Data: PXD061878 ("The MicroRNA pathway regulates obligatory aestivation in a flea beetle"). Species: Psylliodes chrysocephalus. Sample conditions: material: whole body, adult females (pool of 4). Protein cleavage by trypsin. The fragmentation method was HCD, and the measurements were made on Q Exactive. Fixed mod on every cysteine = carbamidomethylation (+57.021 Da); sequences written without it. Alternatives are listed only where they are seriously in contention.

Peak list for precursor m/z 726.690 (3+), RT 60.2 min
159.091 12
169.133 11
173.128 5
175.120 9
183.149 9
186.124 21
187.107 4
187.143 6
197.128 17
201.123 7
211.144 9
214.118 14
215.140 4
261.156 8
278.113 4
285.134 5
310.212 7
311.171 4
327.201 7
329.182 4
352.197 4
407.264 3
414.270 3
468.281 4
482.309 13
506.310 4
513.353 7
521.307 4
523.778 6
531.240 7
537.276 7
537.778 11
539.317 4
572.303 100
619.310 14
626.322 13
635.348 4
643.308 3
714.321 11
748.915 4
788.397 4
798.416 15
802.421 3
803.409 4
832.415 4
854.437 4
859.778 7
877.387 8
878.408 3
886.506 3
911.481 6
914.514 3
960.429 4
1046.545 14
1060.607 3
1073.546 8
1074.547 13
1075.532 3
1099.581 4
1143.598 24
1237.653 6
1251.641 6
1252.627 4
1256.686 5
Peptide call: HFTVGGDYTTSTIYNFINK (fairly high, 90%)
Modifications: none
Intensity explained: 12%
Cleavages seen: 8 of 18
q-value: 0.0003
Source protein: Amidase domain-containing protein (PSYICH_LOCUS7365, A0A9P0CU73)
Residues: 439-457
Organism: Psylliodes chrysocephalus
Measured neutral mass: 2177.048 Da
Peaks accounted for: [(261.156, "y2"), (521.307, "y4"), (635.348, "y5"), (798.416, "y6"), (1099.581, "y9"), (285.134, "b2"), (714.321, "b7"), (877.387, "b8"), (960.429, "b9-H2O"), (531.240, "b10-H2O 2+")]
Likely interfering peptide: VPLPPFTGQPMLR (2+), giving y1 175.120, b2 197.128, b3 310.212, b4 407.264, y7 802.421, y9 1046.545, y10 1143.598, y11 1256.686